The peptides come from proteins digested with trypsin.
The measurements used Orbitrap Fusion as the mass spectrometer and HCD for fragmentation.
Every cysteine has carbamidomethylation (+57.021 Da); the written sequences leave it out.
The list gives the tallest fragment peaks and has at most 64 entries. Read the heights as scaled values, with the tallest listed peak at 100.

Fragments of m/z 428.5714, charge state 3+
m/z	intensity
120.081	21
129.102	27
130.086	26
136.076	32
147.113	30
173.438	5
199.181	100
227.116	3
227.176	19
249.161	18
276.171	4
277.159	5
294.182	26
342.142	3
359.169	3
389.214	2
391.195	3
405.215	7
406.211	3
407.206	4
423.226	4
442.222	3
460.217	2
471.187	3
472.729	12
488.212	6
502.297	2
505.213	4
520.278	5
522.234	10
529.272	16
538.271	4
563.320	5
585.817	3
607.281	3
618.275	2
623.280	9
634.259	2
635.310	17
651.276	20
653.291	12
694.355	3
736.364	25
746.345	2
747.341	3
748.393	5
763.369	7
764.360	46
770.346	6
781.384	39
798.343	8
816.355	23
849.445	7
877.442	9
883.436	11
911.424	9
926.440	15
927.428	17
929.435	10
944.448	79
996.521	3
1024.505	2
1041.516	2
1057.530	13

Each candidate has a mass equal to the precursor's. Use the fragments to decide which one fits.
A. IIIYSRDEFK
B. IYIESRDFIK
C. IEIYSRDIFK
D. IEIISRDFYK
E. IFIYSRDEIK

IIIYSRDEFK, candidate A. How many b and y ions does each candidate match? 12 for A, 5 for B, 4 for C, 2 for D and 3 for E.

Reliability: almost certain, 99%
Labelled peaks:
m/z 199.181: a2
m/z 944.448: y7
m/z 764.360: y6-NH3
m/z 781.384: y6
m/z 136.076: imm(Y)
m/z 147.113: y1
m/z 129.102: y1-H2O
m/z 130.086: y1-NH3
m/z 294.182: y2
m/z 120.081: imm(F)
m/z 227.176: b2
m/z 927.428: y7-NH3
m/z 529.272: y8++
m/z 926.440: y7-H2O
m/z 1057.530: y8
m/z 472.729: y7++
m/z 522.234: int YSRD
m/z 763.369: y6-H2O
m/z 405.215: y3-H2O
m/z 488.212: int SRDE
m/z 277.159: y2-NH3
m/z 276.171: y2-H2O
m/z 407.206: int YSR
m/z 423.226: y3
m/z 694.355: y5
m/z 359.169: int SRD
m/z 391.195: y6++
m/z 585.817: y9++